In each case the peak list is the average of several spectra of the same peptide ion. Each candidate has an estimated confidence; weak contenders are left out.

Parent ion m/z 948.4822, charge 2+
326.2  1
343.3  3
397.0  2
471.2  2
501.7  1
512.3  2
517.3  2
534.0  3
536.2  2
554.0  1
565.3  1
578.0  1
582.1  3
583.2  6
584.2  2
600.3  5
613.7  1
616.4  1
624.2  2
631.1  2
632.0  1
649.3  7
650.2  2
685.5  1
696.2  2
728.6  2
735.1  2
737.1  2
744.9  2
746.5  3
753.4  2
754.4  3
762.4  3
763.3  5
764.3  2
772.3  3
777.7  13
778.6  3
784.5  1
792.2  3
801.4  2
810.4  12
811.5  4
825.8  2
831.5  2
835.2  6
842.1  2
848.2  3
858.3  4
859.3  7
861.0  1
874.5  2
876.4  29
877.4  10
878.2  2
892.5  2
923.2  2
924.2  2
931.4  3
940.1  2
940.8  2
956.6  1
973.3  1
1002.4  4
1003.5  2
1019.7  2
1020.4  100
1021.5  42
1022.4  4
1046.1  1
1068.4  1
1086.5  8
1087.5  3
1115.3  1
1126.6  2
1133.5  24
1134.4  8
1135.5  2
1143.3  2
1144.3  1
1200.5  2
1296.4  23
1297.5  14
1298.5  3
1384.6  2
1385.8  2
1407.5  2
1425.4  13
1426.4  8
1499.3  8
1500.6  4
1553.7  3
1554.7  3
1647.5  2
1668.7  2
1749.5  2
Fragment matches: 582.1 [b(5)-18]; 600.3 [b(5)]; 753.4 [y(7)]; 763.3 [b(6)]; 764.3 [b(6) isotope]; 777.7 [y(14)^2]; 792.2 [y(8)-18]; 810.4 [y(8)]; 811.5 [y(8) isotope]; 858.3 [b(7)-18]; 859.3 [b(7)-17]; 876.4 [b(7)]; 877.4 [b(7) isotope]; 1002.4 [y(10)-18]; 1020.4 [y(10)]; 1021.5 [y(10) isotope]; 1086.5 [b(9)]; 1087.5 [b(9) isotope]; 1133.5 [y(11)]; 1134.4 [y(11) isotope]; 1200.5 [b(11)]; 1296.4 [y(12)]; 1297.5 [y(12) isotope]; 1384.6 [b(13)]; 1553.7 [y(14)]; 1554.7 [y(14) isotope]
Possible peptides:
1) NLDKEYLPIGGLADFCK 99%
Modified residues: none; Chemical formula: C86H134N20O26S; Monoisotopic mass: 1894.9499 Da; Matched intensity: 65%; From protein: Aspartate aminotransferase, mitochondrial (Got2, P00507); Protein positions: 91-107; Order not shown by the fragments: N1-D3, K4-E5, P8-I9, L12-A13, D14-K17

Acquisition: Species sampled: Rattus norvegicus. These are CID spectra. Fragments were measured at unit resolution, so match them within 0.5 m/z.